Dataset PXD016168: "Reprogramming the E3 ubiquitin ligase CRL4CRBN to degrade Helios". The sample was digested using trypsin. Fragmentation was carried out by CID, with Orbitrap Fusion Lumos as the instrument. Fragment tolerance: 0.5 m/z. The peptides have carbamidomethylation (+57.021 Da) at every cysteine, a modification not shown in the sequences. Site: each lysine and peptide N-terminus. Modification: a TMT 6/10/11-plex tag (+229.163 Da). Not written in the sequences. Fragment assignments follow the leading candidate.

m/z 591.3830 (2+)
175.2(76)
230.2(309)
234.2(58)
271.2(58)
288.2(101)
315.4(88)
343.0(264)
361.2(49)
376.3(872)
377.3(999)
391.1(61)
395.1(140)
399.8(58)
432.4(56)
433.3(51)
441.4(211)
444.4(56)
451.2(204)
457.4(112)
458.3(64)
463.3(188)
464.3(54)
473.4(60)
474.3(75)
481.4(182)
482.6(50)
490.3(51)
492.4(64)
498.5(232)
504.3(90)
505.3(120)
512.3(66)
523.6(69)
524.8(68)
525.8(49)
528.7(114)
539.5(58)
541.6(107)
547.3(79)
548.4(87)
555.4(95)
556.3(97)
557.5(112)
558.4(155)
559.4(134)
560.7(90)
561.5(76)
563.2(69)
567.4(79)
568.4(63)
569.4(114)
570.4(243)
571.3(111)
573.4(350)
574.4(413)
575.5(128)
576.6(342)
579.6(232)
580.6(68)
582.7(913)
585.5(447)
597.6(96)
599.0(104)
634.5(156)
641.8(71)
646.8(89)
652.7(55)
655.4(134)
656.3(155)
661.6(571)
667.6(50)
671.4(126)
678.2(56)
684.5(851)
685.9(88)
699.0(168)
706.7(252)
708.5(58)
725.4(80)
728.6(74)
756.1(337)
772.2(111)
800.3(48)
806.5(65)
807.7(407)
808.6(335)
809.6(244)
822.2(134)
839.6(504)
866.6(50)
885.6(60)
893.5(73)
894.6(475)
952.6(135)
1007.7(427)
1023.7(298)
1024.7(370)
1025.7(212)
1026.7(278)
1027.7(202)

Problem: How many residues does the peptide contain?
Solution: It contains 8 residues.

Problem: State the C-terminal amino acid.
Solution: Arginine [R].

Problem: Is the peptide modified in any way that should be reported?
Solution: Negative.

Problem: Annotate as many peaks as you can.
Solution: y1 175.2, y2 288.2, y4 498.5, y5 597.6, y6 725.4, y7 839.6, b2 457.4, b3 585.5, b4 684.5, b6 894.6, b7 1007.7, y2-NH3 271.2, y6-NH3 708.5, b3-H2O 567.4, a3 557.5, a6 866.6, precursor-H2O++ 582.7

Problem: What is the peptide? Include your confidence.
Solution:
* LNQVPILR 0.99